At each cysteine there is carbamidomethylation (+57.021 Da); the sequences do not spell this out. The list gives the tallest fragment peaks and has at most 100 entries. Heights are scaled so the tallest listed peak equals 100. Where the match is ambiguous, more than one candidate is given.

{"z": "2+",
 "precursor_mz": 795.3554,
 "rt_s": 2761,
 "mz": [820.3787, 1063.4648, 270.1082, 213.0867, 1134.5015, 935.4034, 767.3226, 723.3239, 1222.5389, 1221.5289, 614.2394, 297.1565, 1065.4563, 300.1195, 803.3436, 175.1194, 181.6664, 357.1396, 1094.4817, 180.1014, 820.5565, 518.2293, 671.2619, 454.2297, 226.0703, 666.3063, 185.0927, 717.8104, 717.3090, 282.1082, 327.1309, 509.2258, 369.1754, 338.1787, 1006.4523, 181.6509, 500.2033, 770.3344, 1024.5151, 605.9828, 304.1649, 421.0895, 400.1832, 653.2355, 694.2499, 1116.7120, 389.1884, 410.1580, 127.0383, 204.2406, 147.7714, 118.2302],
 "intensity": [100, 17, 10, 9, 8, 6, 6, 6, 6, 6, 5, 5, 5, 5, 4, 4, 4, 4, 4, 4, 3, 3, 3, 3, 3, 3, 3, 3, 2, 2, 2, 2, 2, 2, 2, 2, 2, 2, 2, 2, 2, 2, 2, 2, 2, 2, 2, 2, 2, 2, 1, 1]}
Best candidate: VGPDSAGADPGPACYR
Confidence in the match: 99%
Modified residues: only the fixed ones
Molecular formula: C66H100N20O24S
Calculated monoisotopic mass: 1588.6940 Da
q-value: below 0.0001
Source protein: Probable 5-oxoprolinase OplA (5-oxo-L-prolinase) (Pyroglutamase) (5-OPASE) (oplA, P95223)
Protein positions: 335-350
Species: Mycobacterium tuberculosis
Measured neutral mass: 1588.696 Da
Order taken from the database: V1-G2, P3-D4, P12-C14
Fragment matches: 175.1194 [y1], 185.0927 [int PD-CO], 213.0867 [int PD], 270.1082 [int GPD], 282.1082 [int PDS-H2O], 300.1195 [int PDS], 338.1787 [y2], 357.1396 [int GPDS], 369.1754 [b4], 666.3063 [y5], 717.3090 [y14^2+], 717.8104 [y14^2+ iso1], 723.3239 [y6], 770.3344 [b9], 803.3436 [y7-NH3], 820.3787 [y7], 935.4034 [y8], 1006.4523 [y9], 1063.4648 [y10], 1134.5015 [y11], 1221.5289 [y12], 1222.5389 [y12 iso1]

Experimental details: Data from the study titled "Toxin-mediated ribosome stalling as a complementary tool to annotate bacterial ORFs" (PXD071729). Biological source: Mycobacterium tuberculosis H37Rv. Digestion: trypsin. Instrument used: Orbitrap Eclipse.